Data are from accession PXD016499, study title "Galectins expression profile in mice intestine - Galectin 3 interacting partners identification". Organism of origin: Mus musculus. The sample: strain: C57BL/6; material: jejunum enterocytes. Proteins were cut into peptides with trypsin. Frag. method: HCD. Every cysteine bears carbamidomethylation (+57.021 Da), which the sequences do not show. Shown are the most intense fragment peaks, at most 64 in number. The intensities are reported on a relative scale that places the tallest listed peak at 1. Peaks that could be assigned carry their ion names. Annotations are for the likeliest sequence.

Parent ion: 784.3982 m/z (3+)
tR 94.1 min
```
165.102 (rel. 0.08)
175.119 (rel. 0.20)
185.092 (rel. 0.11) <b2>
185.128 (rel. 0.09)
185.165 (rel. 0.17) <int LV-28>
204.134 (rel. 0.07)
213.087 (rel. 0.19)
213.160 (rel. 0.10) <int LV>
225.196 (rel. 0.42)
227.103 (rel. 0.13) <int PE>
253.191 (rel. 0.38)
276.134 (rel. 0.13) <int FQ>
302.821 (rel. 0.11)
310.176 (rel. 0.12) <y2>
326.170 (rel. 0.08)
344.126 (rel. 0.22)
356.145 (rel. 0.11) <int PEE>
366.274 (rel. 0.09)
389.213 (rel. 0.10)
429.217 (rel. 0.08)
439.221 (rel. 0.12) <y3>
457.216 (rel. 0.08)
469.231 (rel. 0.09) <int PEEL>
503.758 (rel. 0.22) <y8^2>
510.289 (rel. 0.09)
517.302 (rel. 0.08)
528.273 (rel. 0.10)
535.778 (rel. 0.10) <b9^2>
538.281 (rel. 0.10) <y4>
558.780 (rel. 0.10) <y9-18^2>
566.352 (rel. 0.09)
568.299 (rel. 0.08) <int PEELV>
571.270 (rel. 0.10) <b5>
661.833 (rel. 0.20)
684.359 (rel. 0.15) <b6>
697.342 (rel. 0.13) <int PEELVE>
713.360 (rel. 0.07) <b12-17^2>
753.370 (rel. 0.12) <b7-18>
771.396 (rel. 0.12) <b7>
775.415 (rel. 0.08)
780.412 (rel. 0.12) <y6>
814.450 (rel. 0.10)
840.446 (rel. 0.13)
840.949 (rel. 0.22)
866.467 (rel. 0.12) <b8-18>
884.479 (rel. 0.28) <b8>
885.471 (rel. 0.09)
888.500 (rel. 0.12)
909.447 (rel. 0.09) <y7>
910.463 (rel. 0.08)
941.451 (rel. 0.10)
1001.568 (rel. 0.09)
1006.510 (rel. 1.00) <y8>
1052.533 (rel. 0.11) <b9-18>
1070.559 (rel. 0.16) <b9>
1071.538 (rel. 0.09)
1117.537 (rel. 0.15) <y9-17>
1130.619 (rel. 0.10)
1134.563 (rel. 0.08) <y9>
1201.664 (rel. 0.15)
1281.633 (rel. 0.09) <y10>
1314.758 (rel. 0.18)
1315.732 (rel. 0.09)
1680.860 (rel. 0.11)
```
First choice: (+26)-SAEKEISLWFQPEELVEYK
ID confidence: moderate